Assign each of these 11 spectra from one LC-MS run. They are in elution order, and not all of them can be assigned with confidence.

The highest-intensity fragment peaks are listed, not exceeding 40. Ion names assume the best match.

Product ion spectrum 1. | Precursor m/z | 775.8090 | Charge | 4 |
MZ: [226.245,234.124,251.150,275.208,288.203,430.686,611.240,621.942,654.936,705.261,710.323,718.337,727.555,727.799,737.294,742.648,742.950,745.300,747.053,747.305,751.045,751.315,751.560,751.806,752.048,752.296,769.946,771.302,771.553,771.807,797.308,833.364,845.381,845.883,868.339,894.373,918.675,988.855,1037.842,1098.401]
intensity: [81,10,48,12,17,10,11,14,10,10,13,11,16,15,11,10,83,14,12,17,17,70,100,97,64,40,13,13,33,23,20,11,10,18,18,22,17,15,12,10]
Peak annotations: precursor-H3PO4++++ M+1 751.560; precursor-H3PO4++++ M+2 751.806; precursor-H3PO4++++ 751.315; precursor-NH3++++ 771.553; precursor-NH3++++ M+1 771.807; y15++ 894.373; b8 797.308; y15-H3PO4++ M+1 845.883; b9 868.339; y2 288.203; precursor-H2O++++ 771.302; y6 718.337; y7 833.364; b6 611.240; y15-H3PO4++ 845.381; b11 1098.401
Candidate sequences:
1. SGEHAEGEAN(+0.98)DSQS(+79.97)GEKKEDTDGEDEIR [0.70]
2. SGEHAEGEANDSQSGEKKEDT(+79.97)DGEDEIR at M+1 [0.10]
3. something unlisted [0.20]

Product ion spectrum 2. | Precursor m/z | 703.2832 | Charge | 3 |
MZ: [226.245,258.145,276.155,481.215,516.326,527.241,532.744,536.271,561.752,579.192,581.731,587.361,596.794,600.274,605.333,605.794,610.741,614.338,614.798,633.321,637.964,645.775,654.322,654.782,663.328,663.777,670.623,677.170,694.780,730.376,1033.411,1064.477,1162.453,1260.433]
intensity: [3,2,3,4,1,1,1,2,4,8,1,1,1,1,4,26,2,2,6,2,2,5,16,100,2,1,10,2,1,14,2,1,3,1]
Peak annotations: precursor-H3PO4+++ 670.623; y6 587.361; b6-H3PO4 600.274; y5 516.326
Candidate sequences:
1. S(+79.97)GRTSEPN(+0.98)S(+79.97)EDEAAGVGKR [0.35]
2. SGRTS(+79.97)EPNS(+79.97)EDEAAGVGKR at M+1 [0.10]
3. S(+79.97)GRTSEPNS(+79.97)EDEAAGVGKR at M+1 [0.10]
4. something unlisted [0.45]

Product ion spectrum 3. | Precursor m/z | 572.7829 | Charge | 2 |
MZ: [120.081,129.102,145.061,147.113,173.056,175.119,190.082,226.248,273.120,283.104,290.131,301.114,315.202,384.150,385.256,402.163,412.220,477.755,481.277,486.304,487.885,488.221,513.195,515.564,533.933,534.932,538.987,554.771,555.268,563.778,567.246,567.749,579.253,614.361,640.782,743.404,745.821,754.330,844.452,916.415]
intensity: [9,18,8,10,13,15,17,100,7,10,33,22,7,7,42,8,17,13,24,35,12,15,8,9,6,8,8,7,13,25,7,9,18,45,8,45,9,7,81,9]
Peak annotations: y7 844.452; y6 743.404; y5 614.361; y3 385.256; y4 486.304; precursor-H2O++ 563.778; b3 301.114; y1 175.119; b2 173.056; y8-H2O++ 477.755; b3-H2O 283.104; b4 402.163; b5-H2O 513.195; a2 145.061; b4-H2O 384.150; a3 273.120
Candidate sequences:
1. N(+0.98)GQTEQTPLR [0.99]
Formula: C46H77N15O19; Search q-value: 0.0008

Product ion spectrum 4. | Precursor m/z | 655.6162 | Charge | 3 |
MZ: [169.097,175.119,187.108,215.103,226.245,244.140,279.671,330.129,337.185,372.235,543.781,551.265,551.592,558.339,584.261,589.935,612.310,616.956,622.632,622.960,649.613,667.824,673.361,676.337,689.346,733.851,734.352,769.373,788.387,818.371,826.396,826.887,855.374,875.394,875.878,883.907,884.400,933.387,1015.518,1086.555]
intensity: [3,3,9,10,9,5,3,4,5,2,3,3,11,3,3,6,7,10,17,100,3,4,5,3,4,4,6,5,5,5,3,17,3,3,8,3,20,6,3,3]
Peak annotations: precursor-H3PO4+++ 622.960; y16-H3PO4++ 884.400; y15-H3PO4++ 826.887; b2 215.103; a2 187.108; y15++ 875.878; y11-H3PO4++ 612.310; y13-H3PO4++ M+1 734.352; y16++ 933.387; y6-H3PO4++ 337.185; y14-H3PO4++ 769.373; y2-H2O 244.140; y6-H3PO4 673.361; y7-H3PO4 788.387; y13-H3PO4++ 733.851; b3 330.129; y9-H3PO4 1015.518; y1 175.119; y12-H3PO4++ 676.337; y10-H3PO4 1086.555; y5-H3PO4 558.339; y10-H3PO4++ 543.781; y10-NH3++ 584.261; y5-H3PO4++ 279.671; precursor-H2O+++ 649.613; y3-H2O 372.235
Candidate sequences:
1. VDN(+0.98)ADQHANLDDS(+79.97)VKSR [0.90]
Formula: C75H122N25O35P

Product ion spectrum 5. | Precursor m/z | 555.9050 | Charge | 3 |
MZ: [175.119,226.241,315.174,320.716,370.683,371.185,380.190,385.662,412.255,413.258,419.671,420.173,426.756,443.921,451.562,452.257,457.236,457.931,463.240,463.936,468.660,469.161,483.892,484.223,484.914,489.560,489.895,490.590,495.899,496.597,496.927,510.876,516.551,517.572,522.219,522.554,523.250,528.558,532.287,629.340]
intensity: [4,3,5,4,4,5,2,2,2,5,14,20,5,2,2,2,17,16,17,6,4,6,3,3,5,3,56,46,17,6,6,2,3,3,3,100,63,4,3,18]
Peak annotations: precursor-H3PO4+++ 523.250; y7++ 426.756; y5++ 320.716; y1 175.119
Candidate sequences:
1. S(+79.97)RS(+79.97)RS(+79.97)PDLVRPR [0.45]
2. something unlisted [0.55]

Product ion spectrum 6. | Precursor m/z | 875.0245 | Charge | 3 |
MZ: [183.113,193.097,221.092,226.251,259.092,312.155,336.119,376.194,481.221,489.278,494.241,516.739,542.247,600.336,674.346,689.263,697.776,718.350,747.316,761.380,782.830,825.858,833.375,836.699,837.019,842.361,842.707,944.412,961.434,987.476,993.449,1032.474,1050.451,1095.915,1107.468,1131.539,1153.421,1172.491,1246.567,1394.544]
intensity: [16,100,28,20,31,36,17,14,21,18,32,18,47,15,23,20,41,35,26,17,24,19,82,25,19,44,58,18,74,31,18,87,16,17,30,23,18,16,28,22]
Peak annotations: y9 1032.474; y7 833.375; y8 961.434; precursor-H3PO4+++ 842.361; b13-H3PO4++ 697.776; b3-H3PO4 312.155; y6 718.350; y20++ 1107.468; y11 1246.567; b14-H3PO4++ 747.316; b15-H3PO4++ 782.830; y10 1131.539; b13-H3PO4 1394.544; y8++ 481.221; y4 489.278; y9++ 516.739; y8-NH3 944.412; y19++ 1050.451; b2-H3PO4 183.113; y3 376.194
Candidate sequences:
1. S(+79.97)LENDN(+0.98)GSHENVDVAQDNDLNSR [0.75]
2. S(+79.97)LENDNGSHEN(+0.98)VDVAQDNDLNSR [0.10]
3. something unlisted [0.15]

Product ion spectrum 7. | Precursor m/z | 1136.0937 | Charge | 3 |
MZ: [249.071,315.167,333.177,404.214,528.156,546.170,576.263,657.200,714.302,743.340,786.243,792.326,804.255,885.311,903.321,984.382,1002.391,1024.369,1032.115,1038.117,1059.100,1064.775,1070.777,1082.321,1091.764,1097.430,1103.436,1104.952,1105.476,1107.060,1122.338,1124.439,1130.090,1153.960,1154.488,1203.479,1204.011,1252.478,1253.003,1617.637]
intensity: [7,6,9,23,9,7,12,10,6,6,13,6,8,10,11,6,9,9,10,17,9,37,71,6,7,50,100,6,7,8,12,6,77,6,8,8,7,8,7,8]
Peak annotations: precursor-H3PO4+++ 1103.436; precursor-H2O+++ 1130.090; y4 404.214; b7-H2O 786.243; y6 576.263; y10-H3PO4 1122.338; b8 903.321; b8-H2O 885.311; b6-H2O 657.200; b5-H2O 528.156; y3 333.177; b9 1002.391; b14 1617.637; b7 804.255; y21++ 1252.478; b5 546.170; y3-H2O 315.167; b9-H2O 984.382; y20-H3PO4++ 1153.960
Candidate sequences:
1. EGEDDEEVVNKEEDLQEAKT(+79.97)ES(+79.97)S(+79.97)GDAEGK [0.85]
2. something unlisted [0.15]
Formula: C126H203N34O70P3; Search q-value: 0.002

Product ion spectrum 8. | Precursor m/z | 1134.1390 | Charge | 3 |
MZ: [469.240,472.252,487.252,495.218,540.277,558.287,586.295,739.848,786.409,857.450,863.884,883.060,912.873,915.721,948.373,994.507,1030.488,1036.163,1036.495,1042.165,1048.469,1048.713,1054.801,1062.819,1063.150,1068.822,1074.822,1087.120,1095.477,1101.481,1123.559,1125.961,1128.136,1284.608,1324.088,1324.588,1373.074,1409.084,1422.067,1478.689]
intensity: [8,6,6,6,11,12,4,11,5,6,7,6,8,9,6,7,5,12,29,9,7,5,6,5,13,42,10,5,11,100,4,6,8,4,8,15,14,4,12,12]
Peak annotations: precursor-H3PO4+++ 1101.481; y24-H3PO4++ 1373.074; y24++ 1422.067; y13 1478.689; b7 558.287; y13++ 739.848; b7-H2O 540.277; b18-H3PO4++ 912.873; b6-H2O 469.240; precursor-H2O+++ 1128.136; y9 994.507; y4 472.252; int PPNAD 495.218; b6 487.252; y19-H3PO4++ 1125.961; y8 857.450; y7 786.409; y5 586.295; y10 1123.559
Candidate sequences:
1. AASGSLAPPNADRS(+79.97)RS(+79.97)GS(+79.97)PEEEHASINPAER [0.80]
2. something unlisted [0.20]

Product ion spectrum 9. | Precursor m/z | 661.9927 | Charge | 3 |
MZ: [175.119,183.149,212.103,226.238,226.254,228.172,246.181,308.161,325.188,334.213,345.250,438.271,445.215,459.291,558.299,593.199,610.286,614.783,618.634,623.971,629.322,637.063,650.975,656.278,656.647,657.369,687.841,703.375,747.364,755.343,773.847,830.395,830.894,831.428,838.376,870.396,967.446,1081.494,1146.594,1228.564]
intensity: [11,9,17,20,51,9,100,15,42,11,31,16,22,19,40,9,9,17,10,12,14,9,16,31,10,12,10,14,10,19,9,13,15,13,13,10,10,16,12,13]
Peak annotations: y2 246.181; b3 325.188; y3 345.250; y4 459.291; b2 212.103; b4 438.271; b3-NH3 308.161; y16++ M+1 830.894; y8 838.376; y16++ 830.395; b11 1146.594; b14++ 687.841; y5 610.286; y2-H2O 228.172; y15++ 773.847
Candidate sequences:
1. NPIISIHDQGAGGNC(+47.98)NVVK [0.40]
2. something unlisted [0.60]

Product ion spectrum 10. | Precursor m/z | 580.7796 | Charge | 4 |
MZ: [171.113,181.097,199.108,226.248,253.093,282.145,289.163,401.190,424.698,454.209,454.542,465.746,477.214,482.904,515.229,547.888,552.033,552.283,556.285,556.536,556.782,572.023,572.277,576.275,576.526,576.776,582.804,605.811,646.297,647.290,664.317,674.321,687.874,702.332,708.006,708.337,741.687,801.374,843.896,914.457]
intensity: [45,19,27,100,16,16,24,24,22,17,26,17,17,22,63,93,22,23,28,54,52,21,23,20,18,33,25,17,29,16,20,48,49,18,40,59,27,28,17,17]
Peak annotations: y18+++ M+1 708.337; precursor-H3PO4++++ M+1 556.536; precursor-H3PO4++++ M+2 556.782; y11++ 687.874; b7-H3PO4 674.321; a2 171.113; y18+++ 708.006; precursor-NH3++++ M+1 576.776; precursor-H3PO4++++ 556.285; y6 801.374; y19+++ 741.687; b2 199.108; y9++ 582.804; y2 289.163; y6++ 401.190; b9-H3PO4++ 424.698; y5 664.317; precursor-H2O++++ 576.275; b2-H2O 181.097; precursor-NH3++++ 576.526; y7 914.457; b3-H3PO4 282.145; b12++ 647.290
Candidate sequences:
1. PTT(+79.97)PTHGSSPIHLLHNFNNR [0.45]
2. PTTPTHGSS(+79.97)PIHLLHNFNNR [0.30]
3. PTTPTHGS(+79.97)SPIHLLHNFNNR [0.10]
4. PTTPT(+79.97)HGSSPIHLLHNFNNR [0.10]

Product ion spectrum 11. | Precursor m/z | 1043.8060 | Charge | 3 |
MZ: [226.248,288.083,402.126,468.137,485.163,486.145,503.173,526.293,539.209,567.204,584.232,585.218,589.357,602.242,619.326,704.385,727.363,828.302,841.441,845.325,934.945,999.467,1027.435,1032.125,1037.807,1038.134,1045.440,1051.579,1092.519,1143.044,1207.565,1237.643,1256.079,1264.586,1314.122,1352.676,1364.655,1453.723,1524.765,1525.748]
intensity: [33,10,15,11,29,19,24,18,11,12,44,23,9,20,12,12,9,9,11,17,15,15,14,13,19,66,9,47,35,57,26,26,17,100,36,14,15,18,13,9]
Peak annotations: y23++ 1264.586; precursor-NH3+++ 1038.134; y21++ 1143.044; y9 1051.579; b6-H2O 584.232; y24++ 1314.122; y20++ 1092.519; b5-H2O 485.163; y11 1237.643; y22++ 1207.565; b5 503.173; b6-NH3 585.218; b6 602.242; precursor-H2O+++ 1037.807; b5-NH3 486.145; y13 1453.723; y9++ 526.293; b8 845.325; y23-NH3++ 1256.079; y18++ 999.467; y25++ 1364.655; b4 402.126; y17++ 934.945; y12 1352.676; b10-H2O 1027.435; y14 1524.765; y11++ 619.326; y6 704.385; y7 841.441; b3 288.083; y13++ 727.363; y5 589.357; b10 1045.440; b8-NH3 828.302
Candidate sequences:
1. N(+0.98)GDNTVNETVSEDQTATDGEPLHDVETIK [0.99]
Formula: C127H201N35O57

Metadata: The sample was obtained from Arabidopsis thaliana. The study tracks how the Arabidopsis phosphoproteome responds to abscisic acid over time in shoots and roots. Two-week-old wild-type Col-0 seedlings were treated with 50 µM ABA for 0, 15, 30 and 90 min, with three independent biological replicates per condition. Recorded for this sample: strain: Col-0; genotype: wild type; material: root; treatment: abscisic acid (ABA); dose: 50 µM; time: 0 min; extract: phosphopeptide enrichment (HAMMOC). Digestion: trypsin. Acquisition: HCD on Q Exactive.